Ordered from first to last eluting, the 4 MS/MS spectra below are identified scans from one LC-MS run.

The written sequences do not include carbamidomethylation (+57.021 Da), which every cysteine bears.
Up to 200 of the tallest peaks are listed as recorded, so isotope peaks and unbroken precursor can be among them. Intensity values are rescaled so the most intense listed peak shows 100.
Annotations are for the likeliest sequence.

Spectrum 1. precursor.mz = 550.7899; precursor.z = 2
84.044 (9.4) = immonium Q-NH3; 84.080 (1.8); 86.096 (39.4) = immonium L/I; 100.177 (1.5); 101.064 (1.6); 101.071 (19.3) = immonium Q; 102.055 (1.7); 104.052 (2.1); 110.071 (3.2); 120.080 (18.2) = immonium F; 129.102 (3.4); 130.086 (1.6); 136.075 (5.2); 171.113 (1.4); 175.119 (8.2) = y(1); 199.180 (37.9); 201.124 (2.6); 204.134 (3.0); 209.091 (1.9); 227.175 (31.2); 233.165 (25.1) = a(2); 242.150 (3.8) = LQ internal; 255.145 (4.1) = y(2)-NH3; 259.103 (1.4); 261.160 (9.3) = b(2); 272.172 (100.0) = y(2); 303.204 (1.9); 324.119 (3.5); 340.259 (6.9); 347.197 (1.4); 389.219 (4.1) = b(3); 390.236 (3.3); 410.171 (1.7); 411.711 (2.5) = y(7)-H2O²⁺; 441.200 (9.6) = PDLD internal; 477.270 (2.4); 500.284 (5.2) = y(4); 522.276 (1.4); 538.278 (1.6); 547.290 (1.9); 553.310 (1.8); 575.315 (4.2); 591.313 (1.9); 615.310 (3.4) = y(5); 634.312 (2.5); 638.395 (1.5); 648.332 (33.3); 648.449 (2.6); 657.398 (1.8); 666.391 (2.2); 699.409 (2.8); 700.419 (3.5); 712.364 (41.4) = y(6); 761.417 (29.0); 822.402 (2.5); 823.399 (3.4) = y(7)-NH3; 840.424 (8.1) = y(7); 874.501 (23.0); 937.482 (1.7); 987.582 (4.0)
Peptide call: FLQPDLDPR
Estimated probability: 0.99
Modified residues: none
Molecular formula: C50H77N13O15
Matched intensity: 56%
Bonds covered: 6 of 8
Precursor neutral mass: 1099.565 Da

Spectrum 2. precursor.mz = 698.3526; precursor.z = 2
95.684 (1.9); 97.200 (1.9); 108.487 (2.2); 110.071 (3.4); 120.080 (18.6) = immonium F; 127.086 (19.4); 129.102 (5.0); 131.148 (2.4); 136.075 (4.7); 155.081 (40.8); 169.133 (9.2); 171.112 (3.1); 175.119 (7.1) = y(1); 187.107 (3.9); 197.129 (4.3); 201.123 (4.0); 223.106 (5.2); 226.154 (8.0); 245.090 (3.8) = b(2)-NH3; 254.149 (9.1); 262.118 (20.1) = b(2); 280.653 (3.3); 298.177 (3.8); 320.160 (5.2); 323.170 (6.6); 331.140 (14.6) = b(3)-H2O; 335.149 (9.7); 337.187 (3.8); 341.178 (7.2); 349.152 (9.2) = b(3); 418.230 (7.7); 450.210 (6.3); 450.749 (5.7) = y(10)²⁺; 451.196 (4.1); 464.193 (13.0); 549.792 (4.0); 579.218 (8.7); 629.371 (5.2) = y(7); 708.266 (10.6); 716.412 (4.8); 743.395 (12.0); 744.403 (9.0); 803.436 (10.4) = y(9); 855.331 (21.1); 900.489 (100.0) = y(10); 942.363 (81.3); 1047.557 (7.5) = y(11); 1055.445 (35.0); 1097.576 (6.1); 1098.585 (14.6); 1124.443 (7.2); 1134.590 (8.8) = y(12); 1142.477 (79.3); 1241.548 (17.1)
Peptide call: FNSFPSSAAAAVAR
Estimated probability: 0.99
Modified residues: none
Molecular formula: C62H94N18O19
Matched intensity: 29%
Bonds covered: 6 of 13
Precursor neutral mass: 1394.691 Da
Probable co-eluting peptide: GPVSLSFEDECR [z=2] - b(2) 155.081, b(3) 254.149, y(2) 335.149, y(3) 464.193, y(4) 579.218, y(5) 708.266, y(6) 855.331, y(7) 942.363, y(8) 1055.445, y(9) 1142.477, y(10) 1241.548

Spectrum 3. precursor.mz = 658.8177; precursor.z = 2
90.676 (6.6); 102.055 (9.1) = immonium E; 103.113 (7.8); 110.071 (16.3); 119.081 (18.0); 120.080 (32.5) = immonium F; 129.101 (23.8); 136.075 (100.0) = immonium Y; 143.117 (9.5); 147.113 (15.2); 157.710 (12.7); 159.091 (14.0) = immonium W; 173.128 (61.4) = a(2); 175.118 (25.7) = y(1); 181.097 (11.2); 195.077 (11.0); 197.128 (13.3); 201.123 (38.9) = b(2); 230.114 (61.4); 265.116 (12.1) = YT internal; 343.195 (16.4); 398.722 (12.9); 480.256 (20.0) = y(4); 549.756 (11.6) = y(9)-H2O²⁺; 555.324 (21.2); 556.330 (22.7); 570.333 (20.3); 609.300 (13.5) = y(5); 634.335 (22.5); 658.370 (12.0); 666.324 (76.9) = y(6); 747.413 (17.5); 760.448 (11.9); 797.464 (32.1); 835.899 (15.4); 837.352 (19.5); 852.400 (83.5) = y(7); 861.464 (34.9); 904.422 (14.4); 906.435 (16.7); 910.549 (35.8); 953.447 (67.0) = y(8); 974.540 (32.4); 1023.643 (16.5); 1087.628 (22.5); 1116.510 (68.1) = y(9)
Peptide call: SLYTWGESFAR
Estimated probability: 0.99
Modified residues: none
Molecular formula: C61H85N15O18
Matched intensity: 51%
Bonds covered: 7 of 10
Precursor neutral mass: 1315.621 Da
Probable co-eluting peptide: TQLLNLAM[Oxidation]QLR [z=2] - b(2) 230.114, b(3) 343.195, y(5) 634.335, y(6) 747.413, y(7) 861.464, y(8) 974.540, y(9) 1087.628

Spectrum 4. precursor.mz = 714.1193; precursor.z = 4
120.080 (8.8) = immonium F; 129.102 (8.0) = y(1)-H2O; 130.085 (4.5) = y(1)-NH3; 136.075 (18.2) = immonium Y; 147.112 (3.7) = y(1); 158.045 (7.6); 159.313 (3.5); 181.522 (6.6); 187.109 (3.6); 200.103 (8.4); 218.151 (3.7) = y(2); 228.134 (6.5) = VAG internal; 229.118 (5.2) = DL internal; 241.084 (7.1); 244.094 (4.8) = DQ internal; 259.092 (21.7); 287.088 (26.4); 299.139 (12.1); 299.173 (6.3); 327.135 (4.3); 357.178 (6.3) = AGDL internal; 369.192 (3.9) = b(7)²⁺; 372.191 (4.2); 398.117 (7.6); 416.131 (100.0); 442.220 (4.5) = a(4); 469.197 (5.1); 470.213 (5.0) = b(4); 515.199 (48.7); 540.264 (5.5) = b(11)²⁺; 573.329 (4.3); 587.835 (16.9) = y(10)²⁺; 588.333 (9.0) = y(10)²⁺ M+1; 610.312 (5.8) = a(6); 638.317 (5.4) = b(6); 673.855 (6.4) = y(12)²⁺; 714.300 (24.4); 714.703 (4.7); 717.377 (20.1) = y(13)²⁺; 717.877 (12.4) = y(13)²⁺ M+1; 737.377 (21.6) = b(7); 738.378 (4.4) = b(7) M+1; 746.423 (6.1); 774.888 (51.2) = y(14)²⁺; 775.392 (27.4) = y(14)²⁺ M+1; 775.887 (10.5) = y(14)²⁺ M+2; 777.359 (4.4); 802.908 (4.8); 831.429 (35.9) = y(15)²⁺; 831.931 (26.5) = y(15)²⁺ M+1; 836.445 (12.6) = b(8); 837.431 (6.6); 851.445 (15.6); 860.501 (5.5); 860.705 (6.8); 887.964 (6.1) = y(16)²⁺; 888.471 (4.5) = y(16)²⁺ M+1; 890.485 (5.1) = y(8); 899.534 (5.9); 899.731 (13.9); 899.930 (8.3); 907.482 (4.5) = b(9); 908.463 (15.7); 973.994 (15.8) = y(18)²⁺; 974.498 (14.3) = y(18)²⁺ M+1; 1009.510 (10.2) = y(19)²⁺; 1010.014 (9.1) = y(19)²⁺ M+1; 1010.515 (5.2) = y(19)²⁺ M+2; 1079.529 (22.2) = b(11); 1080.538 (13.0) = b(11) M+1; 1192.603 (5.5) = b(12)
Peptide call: FQGHPAVVAGDLLDSGDQRPYLELGAK
Estimated probability: 0.99
Modified residues: none
Molecular formula: C127H197N35O40
Matched intensity: 54%
Bonds covered: 14 of 26
Precursor neutral mass: 2852.448 Da

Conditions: The biological source of the sample is Toxoplasma gondii ME49. Digest: trypsin. MS instrument: Orbitrap Eclipse.